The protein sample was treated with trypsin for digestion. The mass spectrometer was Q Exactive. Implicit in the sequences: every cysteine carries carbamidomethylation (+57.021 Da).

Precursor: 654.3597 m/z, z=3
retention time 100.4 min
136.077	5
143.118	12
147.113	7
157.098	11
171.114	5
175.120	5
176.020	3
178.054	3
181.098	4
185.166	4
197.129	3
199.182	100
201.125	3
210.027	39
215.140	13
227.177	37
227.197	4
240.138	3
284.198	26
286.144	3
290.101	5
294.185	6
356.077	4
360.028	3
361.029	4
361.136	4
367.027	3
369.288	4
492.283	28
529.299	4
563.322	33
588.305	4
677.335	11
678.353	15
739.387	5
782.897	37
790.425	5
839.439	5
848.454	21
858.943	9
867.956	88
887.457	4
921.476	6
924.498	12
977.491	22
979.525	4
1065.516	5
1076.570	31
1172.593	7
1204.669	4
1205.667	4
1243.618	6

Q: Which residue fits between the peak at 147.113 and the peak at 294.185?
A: It works out to 147.072, which fits phenylalanine (F) (residue mass 147.068).

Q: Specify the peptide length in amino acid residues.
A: 19 residues in total.

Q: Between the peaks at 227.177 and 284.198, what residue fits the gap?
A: A gap of 57.021 fits glycine (G), residue mass 57.021.

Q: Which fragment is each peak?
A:
143.118 → IG-CO internal
147.113 → y1
171.114 → IG internal
199.182 → a2
201.125 → IS internal
227.177 → b2
284.198 → b3
286.144 → VEG internal
290.101 → SSD internal
294.185 → y2
361.136 → SSDA internal
492.283 → y4
563.322 → y5
678.353 → y6
739.387 → y14^2+
782.897 → y15^2+
839.439 → y16^2+
848.454 → y8
858.943 → y17-H2O^2+
867.956 → y17^2+
924.498 → y18^2+
977.491 → y9
1076.570 → y10
1204.669 → y11
1205.667 → y11 isotope

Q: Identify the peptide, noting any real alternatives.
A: IIGISSDAKVEGIDAPTFK
Estimated confidence: very strong

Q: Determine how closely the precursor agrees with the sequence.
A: The mass error is +2.8 ppm, as the calculated m/z is 654.3578.

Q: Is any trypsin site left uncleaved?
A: Missed cleavages: 1; C-terminal to K9.

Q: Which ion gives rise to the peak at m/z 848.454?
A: m/z 848.454 is identified as y8, representing the last 8 residues (GIDAPTFK), charge 1+.